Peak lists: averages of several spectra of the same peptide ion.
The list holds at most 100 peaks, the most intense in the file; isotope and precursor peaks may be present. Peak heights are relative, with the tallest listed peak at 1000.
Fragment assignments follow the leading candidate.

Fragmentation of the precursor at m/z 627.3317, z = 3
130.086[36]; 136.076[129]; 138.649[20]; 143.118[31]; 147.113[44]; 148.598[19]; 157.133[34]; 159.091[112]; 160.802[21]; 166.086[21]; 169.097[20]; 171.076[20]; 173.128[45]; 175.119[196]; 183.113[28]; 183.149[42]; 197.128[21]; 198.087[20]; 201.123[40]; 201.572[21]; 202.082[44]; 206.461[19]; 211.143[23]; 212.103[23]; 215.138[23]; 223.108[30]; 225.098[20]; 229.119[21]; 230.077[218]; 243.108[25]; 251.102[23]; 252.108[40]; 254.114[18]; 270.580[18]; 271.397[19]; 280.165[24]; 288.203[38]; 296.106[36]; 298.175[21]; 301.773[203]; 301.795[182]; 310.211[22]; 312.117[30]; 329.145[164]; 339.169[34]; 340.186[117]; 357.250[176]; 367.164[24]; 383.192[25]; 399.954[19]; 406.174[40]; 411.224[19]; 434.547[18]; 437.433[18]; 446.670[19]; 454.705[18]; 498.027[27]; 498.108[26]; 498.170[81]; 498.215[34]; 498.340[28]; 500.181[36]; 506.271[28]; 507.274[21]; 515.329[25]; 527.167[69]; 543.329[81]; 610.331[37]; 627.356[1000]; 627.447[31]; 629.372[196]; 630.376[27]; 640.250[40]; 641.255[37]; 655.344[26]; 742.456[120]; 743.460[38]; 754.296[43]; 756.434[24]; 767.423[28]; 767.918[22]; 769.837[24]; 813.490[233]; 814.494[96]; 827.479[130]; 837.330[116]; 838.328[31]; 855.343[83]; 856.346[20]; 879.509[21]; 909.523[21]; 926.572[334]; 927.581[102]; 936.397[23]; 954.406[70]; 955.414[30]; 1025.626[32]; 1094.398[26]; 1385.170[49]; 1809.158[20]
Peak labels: y1 +R (175.119) | y2 +I (288.203) | y4 +QV (515.329) | y5 +N (629.372) | y6 +L (742.456) | y7 +A (813.490) | y8 +L (926.572) | b2 +NH (252.108) | b4 +C[Carbamidomethyl]D (527.167) | b5 +L (640.250) | b6 +N (754.296) | b7 +T (855.343) | b8 +V (954.406) | b5-NH3²⁺ (312.117) | b7-H2O (837.330) | b8-H2O (936.397) | y5 isotope (630.376) | y6 isotope (743.460) | y7 isotope (814.494) | b7-H2O isotope (838.328) | b7 isotope (856.346) | y8 isotope (927.581) | b8 isotope (955.414)
Likeliest peptide: NHC[Carbamidomethyl]DLNTVLALNQVIR 99%
Theoretical neutral mass: 1878.9734 Da
Explained intensity: 32%
Taxon: Escherichia coli
Stretches of unproven order: N1-H2, C3-D4, Q13-V14

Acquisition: Sample species: Escherichia coli. Frag. method: HCD.